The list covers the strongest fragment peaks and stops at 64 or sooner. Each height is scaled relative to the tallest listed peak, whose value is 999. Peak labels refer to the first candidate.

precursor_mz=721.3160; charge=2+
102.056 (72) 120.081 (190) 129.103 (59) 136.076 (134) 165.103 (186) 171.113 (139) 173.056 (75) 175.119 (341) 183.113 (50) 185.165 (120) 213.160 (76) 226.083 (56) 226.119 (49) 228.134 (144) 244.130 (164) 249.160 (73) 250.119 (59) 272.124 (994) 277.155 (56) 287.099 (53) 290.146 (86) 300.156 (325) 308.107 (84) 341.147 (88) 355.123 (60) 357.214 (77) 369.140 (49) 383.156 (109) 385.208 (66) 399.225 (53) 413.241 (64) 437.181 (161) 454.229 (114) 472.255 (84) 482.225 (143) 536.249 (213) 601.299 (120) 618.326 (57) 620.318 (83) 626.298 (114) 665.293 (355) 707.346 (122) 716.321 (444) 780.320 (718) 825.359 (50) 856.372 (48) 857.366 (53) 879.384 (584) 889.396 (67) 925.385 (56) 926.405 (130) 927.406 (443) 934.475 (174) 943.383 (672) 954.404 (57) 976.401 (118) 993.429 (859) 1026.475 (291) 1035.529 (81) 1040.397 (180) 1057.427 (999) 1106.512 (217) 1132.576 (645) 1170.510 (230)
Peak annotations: 175.119: y(1) | 290.146: y(2) | 437.181: y(3) | 536.249: y(4) | 665.293: y(5) | 780.320: y(6) | 943.383: y(7) | 1057.427: y(8) | 1170.510: y(9) | 173.056: b(2) | 272.124: b(3) | 385.208: b(4) | 472.255: y(4)-CH4SO | 601.299: y(5)-CH4SO | 716.321: y(6)-CH4SO | 879.384: y(7)-CH4SO | 993.429: y(8)-CH4SO | 1040.397: y(8)-NH3 | 1106.512: y(9)-CH4SO | 482.225: b(5)-NH3 | 244.130: a(3) | 357.214: a(4) | 185.165: internal VL-CO | 213.160: internal VL | 228.134: internal LN | 102.056: immonium E | 136.076: immonium Y
Best hit: GDVLNYDEVM[Oxidation]DR
Probability: 0.99
Formula: C59H92N16O24S | Calculated monoisotopic mass: 1440.6191 Da | Precursor mass error: -1.2 ppm | Intensity explained: 65% | Cleavages seen: 10 of 11 | Neutral mass: 1440.617 Da

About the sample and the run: Sample: Enterobacter cloacae. The sample: strain: ATCC 23355; material: cell lysate; extract: streptavidin enrichment of click-labelled proteins. Protein cleavage by trypsin. Instrument: Q Exactive Plus. Fragment m/z values are singly charged equivalents where a charge could be assigned, and as recorded otherwise.